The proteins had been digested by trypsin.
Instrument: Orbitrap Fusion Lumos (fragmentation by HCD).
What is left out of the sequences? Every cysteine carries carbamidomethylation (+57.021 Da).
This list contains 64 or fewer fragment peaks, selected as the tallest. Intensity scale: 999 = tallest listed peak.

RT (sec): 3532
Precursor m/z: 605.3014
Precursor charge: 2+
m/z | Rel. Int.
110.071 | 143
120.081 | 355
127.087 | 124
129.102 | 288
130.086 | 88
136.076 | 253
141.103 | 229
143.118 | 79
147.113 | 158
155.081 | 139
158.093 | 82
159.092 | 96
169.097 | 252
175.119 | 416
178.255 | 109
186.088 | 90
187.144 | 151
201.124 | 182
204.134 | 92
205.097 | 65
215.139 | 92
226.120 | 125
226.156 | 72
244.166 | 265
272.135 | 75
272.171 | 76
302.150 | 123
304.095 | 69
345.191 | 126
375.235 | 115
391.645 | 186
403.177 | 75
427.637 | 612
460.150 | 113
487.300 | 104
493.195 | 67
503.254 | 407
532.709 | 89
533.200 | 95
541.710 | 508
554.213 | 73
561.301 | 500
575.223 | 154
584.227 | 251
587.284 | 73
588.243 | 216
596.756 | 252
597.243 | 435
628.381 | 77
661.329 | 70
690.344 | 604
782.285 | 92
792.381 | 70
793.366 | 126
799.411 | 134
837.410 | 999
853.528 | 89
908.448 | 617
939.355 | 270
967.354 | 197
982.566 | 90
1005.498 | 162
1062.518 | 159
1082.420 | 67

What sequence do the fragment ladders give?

Precursor m/z = 605.3014, charge = 2+, neutral mass = 1208.588 Da.

From the C-terminus, the y series, with water plus one proton (19.018) as its origin:
y1 175.119: +156.101 = R
y3 375.235: +200.116 = maybe L/I + S, or T + V; order not shown
y(n) 561.301: +186.066 = maybe W, or A + D, or E + G; order not shown
y(n) 690.344: +129.043 = E
y(n) 837.410: +147.066 = F
y(n) 908.448: +71.038 = A
y(n) 1005.498: +97.050 = P
y(n) 1062.518: +57.020 = G
Final y -> MH+: 147.08 = F

b-ion series, N-terminus onward, starting at 1.007 (a proton):
b2 205.097: +204.090 = maybe F + G; order not shown
b3 302.150: +97.053 = P

Reading, N- to C-terminus: FGPAFE<gap 186.066><gap 200.116>R (unresolved stretches are given as masses).

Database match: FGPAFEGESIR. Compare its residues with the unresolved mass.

GE accounts for the 186.066 gap (calc. 186.064).
SI accounts for the 200.116 gap (calc. 200.116).
Total: 1208.583 Da calculated, 1208.588 Da from the precursor.

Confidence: 99%
Peak assignments:
120.081  imm(F)
158.093  y1-NH3
175.119  y1
205.097  b2
226.120  internal GPA
302.150  b3
375.235  y3
503.254  y9++
561.301  y5
690.344  y6
837.410  y7
908.448  y8
1005.498  y9
1062.518  y10